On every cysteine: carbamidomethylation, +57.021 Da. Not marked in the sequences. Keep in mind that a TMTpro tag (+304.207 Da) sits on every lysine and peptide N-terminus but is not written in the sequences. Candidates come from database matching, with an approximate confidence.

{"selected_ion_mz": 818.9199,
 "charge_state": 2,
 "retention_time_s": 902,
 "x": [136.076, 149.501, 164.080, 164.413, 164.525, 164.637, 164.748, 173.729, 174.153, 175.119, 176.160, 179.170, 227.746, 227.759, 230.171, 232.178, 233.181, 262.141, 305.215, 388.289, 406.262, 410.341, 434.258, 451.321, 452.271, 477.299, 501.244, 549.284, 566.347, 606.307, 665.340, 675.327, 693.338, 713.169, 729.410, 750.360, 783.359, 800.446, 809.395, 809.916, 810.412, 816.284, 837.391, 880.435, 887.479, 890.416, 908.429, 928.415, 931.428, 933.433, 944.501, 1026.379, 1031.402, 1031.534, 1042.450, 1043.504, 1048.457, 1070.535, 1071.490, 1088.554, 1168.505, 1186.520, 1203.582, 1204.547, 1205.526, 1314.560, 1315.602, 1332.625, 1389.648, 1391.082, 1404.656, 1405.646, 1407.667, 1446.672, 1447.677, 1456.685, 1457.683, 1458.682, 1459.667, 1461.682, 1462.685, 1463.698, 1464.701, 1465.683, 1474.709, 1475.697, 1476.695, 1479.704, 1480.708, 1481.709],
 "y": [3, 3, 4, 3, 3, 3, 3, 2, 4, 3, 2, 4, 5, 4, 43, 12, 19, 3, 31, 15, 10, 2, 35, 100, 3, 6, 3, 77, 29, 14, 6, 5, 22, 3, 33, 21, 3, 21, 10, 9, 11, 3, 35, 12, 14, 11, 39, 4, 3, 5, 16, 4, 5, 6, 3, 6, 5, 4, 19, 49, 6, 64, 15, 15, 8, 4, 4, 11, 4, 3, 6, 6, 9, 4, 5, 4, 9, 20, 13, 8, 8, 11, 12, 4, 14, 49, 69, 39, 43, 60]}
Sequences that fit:
- EDGSGSAYDK: 0.99
Elemental formula: C57[13C]14H111N13[15N]4O26
Share of listed intensity explained: 53%
Backbone bonds with an ion: 9 of 9
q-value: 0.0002
Protein match: Ras-related GTP-binding protein C (RRAGC, Q9HB90)
Location: 303-312
Taxon: Homo sapiens
Measured neutral mass: 1635.825 Da
Ion assignments:
136.076	imm(Y)
305.215	cleaved tag
406.262	a1
434.258	b1
451.321	y1
549.284	b2
566.347	y2
606.307	b3
665.340	a4
675.327	b4-H2O
693.338	b4
729.410	y3
750.360	b5
800.446	y4
809.395	a6
809.916	parent-H2O^2
810.412	parent-NH3^2
837.391	b6
880.435	a7
887.479	y5
890.416	b7-H2O
908.429	b7
944.501	y6
1031.534	y7
1070.535	y8-H2O
1071.490	b8
1088.554	y8
1168.505	b9-H2O
1186.520	b9
1203.582	y9

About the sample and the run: The sample was obtained from Homo sapiens. Conditions of this sample: material: cells. The enzyme used for digestion was trypsin. Fragmentation = HCD.